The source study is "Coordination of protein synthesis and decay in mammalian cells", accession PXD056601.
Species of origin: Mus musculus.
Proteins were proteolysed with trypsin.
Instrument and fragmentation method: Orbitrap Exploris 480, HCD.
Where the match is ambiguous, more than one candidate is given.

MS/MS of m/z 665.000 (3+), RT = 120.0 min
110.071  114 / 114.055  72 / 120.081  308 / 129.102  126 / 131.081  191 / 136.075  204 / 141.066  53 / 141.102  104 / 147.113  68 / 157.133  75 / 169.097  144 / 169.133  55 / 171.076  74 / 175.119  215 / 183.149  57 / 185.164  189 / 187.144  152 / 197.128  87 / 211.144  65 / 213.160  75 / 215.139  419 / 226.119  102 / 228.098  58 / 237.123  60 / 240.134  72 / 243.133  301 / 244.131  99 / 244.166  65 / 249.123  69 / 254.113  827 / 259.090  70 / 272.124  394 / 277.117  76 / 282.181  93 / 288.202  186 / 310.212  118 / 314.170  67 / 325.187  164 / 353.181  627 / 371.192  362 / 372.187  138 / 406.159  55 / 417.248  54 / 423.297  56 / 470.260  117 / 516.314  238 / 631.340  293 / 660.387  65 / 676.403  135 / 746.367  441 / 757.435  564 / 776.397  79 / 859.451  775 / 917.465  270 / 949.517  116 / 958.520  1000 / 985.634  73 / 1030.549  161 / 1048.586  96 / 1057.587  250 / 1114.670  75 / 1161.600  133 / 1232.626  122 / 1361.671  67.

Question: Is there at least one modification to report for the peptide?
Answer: Yes, record carbamidomethylation on C10.

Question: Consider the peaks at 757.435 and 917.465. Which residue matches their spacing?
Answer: Measured gap 160.030 versus residue mass 160.031: a match to cysteine (C) with carbamidomethylation.

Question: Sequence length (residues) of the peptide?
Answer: 16 residues long.

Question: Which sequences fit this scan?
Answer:
1) IEEFLEAMLC(+57.02)PPRYPK, very high, 99%

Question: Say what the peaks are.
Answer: 147.113 [y1] | 244.166 [y2] | 660.387 [y5] | 757.435 [y6] | 917.465 [y7] | 1030.549 [y8] | 1161.600 [y9] | 1232.626 [y10] | 1361.671 [y11] | 243.133 [b2] | 129.102 [y1-H2O] | 215.139 [a2] | 314.170 [internal LEA] | 406.159 [internal EEF] | 120.081 [immonium F] | 136.075 [immonium Y]
Looks chimeric with: APLVC(+57.02)LPVFVSK, 2+, precursor 665.38. Ions: 169.097 [b2] | 282.181 [b3] | 676.403 [y6] | 949.517 [y8] | 1048.586 [y9]